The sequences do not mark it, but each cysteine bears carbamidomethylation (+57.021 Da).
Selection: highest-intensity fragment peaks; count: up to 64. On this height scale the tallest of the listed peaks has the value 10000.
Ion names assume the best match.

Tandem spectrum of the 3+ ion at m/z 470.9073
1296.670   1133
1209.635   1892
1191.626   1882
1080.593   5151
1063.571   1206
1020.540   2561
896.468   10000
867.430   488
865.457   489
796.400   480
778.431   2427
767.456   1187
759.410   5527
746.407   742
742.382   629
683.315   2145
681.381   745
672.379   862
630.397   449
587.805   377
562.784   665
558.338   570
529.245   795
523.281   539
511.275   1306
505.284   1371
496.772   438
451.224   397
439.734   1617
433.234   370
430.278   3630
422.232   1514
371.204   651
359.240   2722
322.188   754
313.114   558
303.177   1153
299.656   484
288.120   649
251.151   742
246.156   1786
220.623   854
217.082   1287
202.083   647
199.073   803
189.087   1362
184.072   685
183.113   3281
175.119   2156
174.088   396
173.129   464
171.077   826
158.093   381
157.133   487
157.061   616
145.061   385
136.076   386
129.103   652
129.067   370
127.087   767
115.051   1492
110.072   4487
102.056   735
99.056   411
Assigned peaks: y1 +R 175.119, y2 +A 246.156, y3 +I 359.240, y4 +A 430.278, y5 +Q 558.338, y6 +N 672.379, y7 +S 759.410, y8 +H 896.468, y9++ +I 505.284, y10 +A 1080.593, y11 +E 1209.635, y12 +S 1296.670, b2 +GG 115.051, b3 +S 202.083, y1-NH3 158.093, y7-NH3 742.382, y7-H2O++ 371.204, y8-H2O++ 439.734, y9-NH3++ 496.772, y10-NH3 1063.571, y11-H2O 1191.626, b3-H2O 184.072, b4-H2O 313.114, a3 174.088, int(GS) 145.061, int(SE-CO) 189.087, int(SE-H2O) 199.073, int(SE) 217.082, int(IH) 251.151, int(SEA) 288.120, int(AIH) 322.188, Imm-E 102.056, Imm-H 110.072
Putative peptide: GGSEAIHSNQAIAR - 99%
Modifications: none; Formula: C57H95N21O21; Calculated mass: 1409.7011 Da; Precursor mass error: -0.8 ppm; Bond coverage: 12 of 13; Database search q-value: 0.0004; Protein match: Gamma-glutamyl phosphate reductase (proA, Q9HX20); Residues: 151-164; Neutral mass: 1409.700 Da; Order not shown by the fragments: none

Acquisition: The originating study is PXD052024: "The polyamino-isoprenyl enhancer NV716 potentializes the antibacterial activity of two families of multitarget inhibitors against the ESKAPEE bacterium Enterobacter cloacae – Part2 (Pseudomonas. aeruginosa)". Sampled organism(s): Pseudomonas aeruginosa BWHPSA046. Sample conditions: strain: PAO1; material: total cell lysate; extract: streptavidin enrichment of desthiobiotin-clicked proteins. Enzyme used for proteolysis: trypsin. Acquisition was done on Q Exactive Plus. Peaks come from MaxQuant's processed lists, in which most multiply charged fragments are given as 1+.